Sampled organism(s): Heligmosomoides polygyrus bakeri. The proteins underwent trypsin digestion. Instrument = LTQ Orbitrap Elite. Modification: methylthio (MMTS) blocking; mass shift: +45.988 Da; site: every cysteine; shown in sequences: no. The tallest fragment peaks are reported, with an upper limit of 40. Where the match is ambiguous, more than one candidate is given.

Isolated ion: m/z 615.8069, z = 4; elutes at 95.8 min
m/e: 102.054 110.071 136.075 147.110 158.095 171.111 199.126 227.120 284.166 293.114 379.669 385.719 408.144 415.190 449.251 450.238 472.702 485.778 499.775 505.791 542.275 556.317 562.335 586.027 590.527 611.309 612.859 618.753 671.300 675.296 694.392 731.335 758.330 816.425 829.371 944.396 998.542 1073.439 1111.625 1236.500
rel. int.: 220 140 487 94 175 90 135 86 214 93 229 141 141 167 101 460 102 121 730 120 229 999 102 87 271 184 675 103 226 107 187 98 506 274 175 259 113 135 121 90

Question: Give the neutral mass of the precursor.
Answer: With 1.00728 as the proton mass, (m/z − 1.00728) × 4 = 2459.198 Da.

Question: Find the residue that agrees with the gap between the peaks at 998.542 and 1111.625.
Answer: Gap of 113.083 observed, consistent with residue mass 113.084 for leucine or isoleucine (L/I).

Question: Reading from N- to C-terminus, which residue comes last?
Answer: Lysine, K.

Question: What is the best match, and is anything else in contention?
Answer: TPAHLLHEVILYEDASEEEHK
Probability correct: 99%

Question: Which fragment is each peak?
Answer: 147.110 (y1), 671.300 (y5), 758.330 (y6), 379.669 (y6 2+), 829.371 (y7), 415.190 (y7 2+), 944.396 (y8), 472.702 (y8 2+), 1073.439 (y9), 1236.500 (y10), 618.753 (y10 2+), 675.296 (y11 2+), 385.719 (b7 2+), 450.238 (b8 2+), 998.542 (b9), 499.775 (b9 2+), 1111.625 (b10), 556.317 (b10 2+), 612.859 (b11 2+), 694.392 (b12 2+), 816.425 (b14 2+), 171.111 (a2), 611.309 (precursor-H2O 4+), 293.114 (int. YE), 102.054 (immonium E), 110.071 (immonium H), 136.075 (immonium Y)